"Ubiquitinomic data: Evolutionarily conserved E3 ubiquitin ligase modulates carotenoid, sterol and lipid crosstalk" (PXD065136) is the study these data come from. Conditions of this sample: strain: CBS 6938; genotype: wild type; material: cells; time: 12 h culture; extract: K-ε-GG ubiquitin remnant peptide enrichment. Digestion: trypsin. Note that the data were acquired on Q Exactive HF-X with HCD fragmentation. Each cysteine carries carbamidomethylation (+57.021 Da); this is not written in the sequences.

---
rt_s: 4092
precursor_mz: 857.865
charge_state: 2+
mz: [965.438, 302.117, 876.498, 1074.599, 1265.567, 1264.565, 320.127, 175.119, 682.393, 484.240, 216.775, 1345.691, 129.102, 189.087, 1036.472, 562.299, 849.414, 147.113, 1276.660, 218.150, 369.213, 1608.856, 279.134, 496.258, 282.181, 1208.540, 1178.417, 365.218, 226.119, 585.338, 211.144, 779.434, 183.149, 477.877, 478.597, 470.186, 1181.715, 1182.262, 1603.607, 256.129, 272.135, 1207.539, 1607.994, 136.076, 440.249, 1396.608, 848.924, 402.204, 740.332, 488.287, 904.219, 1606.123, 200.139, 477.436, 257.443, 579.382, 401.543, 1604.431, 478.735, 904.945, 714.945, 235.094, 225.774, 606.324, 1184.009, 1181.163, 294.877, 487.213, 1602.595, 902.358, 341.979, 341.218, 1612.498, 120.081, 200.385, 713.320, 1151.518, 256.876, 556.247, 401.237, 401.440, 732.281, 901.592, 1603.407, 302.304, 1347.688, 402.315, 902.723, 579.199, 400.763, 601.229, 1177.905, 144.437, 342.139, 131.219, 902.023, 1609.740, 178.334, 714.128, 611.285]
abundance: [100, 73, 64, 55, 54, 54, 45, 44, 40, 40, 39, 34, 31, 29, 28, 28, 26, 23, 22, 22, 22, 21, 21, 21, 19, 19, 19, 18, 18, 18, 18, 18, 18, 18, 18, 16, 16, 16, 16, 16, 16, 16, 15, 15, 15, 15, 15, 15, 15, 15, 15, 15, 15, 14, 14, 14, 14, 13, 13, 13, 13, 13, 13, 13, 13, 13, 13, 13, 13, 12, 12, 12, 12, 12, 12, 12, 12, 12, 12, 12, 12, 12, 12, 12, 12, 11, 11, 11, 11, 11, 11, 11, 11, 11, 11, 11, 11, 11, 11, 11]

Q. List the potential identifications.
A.
1) TSMMGGNAPQEDMFAK, probability 99%

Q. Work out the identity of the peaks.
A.
147.113  y1
218.150  y2
365.218  y3
496.258  y4
611.285  y5
740.332  y6
965.438  y8
1036.472  y9
1207.539  y11
1264.565  y12
189.087  b2
320.127  b3
129.102  y1-H2O
200.139  y2-H2O
302.117  b3-H2O
732.281  b8-H2O
470.186  int(PQED)
601.229  int(PQEDM)
120.081  F immonium
1208.540  y11 M+1
1265.567  y12 M+1